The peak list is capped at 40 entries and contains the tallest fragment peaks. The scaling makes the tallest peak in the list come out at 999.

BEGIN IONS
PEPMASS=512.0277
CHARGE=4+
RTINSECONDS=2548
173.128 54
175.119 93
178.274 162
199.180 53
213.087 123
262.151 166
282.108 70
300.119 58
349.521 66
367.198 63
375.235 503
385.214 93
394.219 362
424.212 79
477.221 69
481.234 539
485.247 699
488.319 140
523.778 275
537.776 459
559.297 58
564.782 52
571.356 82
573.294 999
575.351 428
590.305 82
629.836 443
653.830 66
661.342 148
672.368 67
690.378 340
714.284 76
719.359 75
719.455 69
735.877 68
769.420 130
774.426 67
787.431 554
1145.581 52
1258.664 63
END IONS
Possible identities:
* VNRDPHQNIALPDSLLSR (prob. 99%)
PTMs: none | Formula: C87H145N29O28 | Calculated monoisotopic mass: 2044.0814 Da | Error: +0.2 ppm | Bond coverage: 14 of 17 | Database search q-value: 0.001 | Taxon: Saccharomyces cerevisiae | Neutral mass: 2044.082 Da
Fragment matches:
175.119: y1
213.087: DP internal
262.151: y2
282.108: PDS-H2O internal
300.119: PDS internal
375.235: y3
385.214: y7-H2O++
394.219: y7++
424.212: b7++
477.221: PHQN internal
481.234: b8++
485.247: b4
488.319: y4
537.776: b9++
559.297: y15+++
564.782: b10-NH3++
573.294: b10++
575.351: y5
590.305: PHQNI internal
629.836: b11++
661.342: PHQNIA internal
672.368: y6-H2O
690.378: y6
719.359: b6
735.877: b13++
769.420: y7-H2O
787.431: y7
1145.581: b10
1258.664: b11

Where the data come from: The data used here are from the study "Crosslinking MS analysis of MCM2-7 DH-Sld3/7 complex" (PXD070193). Derived from Saccharomyces cerevisiae. Conditions of this sample: run type: fraction series; material: purified MCM2-7 double hexamer-Sld3/Sld7 protein complex; treatment: BS3 crosslinking; dose: 5 mM BS3; extract: tryptic peptides, size exclusion enriched crosslinked peptides; fraction: SEC fraction 9. Enzymatic digestion was performed using trypsin. The mass spectrometer used for acquisition was Orbitrap Fusion Lumos.